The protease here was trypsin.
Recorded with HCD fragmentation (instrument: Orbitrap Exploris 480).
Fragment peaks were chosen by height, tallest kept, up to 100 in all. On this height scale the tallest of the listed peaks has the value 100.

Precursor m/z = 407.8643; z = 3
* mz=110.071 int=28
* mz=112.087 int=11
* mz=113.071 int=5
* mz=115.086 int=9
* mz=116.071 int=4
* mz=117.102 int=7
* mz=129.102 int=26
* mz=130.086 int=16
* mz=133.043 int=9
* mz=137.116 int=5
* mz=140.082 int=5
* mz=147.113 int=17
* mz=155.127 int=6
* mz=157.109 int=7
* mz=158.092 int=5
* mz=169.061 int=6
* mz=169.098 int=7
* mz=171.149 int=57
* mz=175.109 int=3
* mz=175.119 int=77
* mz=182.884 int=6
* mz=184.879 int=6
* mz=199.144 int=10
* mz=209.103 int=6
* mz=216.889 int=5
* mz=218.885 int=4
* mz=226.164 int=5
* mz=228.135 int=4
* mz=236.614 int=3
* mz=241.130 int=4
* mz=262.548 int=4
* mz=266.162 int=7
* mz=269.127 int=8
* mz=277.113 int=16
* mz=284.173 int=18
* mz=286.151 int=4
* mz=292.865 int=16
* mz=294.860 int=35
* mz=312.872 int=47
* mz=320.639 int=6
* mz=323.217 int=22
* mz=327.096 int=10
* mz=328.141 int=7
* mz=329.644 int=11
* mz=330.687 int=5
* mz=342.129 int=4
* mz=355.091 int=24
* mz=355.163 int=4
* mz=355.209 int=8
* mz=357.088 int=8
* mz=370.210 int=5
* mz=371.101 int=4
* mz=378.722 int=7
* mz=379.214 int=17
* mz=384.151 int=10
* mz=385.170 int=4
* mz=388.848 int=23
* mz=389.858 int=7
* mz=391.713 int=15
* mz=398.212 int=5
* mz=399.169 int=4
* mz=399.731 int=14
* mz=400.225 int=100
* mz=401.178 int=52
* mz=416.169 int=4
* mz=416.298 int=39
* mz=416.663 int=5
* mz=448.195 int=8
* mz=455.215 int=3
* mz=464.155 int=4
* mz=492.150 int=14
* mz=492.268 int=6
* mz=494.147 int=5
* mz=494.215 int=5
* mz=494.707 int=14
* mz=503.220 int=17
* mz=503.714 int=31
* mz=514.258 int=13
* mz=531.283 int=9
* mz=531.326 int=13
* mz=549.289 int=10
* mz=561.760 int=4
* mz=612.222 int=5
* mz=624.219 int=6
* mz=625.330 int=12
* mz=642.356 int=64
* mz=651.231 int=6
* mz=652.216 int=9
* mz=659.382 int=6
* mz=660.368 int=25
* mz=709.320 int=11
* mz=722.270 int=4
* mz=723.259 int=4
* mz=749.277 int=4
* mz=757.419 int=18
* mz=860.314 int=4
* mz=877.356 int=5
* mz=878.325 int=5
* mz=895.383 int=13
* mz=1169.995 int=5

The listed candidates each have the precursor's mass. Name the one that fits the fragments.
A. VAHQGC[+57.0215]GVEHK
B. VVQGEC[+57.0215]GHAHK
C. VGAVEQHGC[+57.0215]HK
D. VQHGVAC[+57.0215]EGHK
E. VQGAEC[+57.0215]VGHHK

Answer: B
Matched b and y fragment ions: 3 for A, 11 for B, 6 for C, 4 for D and 4 for E.

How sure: 99%
Peak annotations: a2 (171.149), y9-NH3²⁺ (503.714), imm. H (110.071), y1-H2O (129.102), y2 (284.173), y1 (147.113), y9-H2O²⁺ (503.220), y1-NH3 (130.086), y8 (895.383), y6 (709.320), y5 (549.289), b2 (199.144), imm. C(cam) (133.043), y8²⁺ (448.195), y3 (355.209), y2-H2O (266.162), y4 (492.268), y10²⁺ (561.760), y6²⁺ (355.163)